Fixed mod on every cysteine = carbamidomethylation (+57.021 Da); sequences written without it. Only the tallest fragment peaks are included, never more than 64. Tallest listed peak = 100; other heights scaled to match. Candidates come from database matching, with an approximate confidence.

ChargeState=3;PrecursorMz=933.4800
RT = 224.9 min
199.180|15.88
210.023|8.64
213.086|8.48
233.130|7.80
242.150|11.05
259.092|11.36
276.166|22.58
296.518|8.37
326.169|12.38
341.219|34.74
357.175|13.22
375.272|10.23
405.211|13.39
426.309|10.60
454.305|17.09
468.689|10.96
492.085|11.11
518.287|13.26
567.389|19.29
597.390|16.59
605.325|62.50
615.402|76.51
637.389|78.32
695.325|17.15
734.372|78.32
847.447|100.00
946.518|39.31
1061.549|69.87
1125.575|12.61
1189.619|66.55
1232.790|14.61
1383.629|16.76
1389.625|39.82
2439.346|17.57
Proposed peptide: LINLIENDAEEELLQDVLESLETR
Confidence: secure
Precursor error: -1.8 ppm
Bonds covered: 13 of 23
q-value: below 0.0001
Organism: Caenorhabditis elegans
Neutral mass: 2797.418 Da
Fragment assignments: [(276.166, "y2"), (405.211, "y3"), (518.287, "y4"), (605.325, "y5"), (734.372, "y6"), (847.447, "y7"), (946.518, "y8"), (1061.549, "y9"), (1189.619, "y10"), (341.219, "b3"), (454.305, "b4"), (567.389, "b5"), (1125.575, "b10"), (199.180, "a2"), (426.309, "a4"), (242.150, "internal LQ"), (259.092, "internal EE"), (357.175, "internal IEN")]

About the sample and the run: Biological source: Caenorhabditis elegans. Sample details: material: whole worms; extract: tryptic digest of worm lysate. Proteolysis: trypsin. The instrument in this experiment was Q Exactive.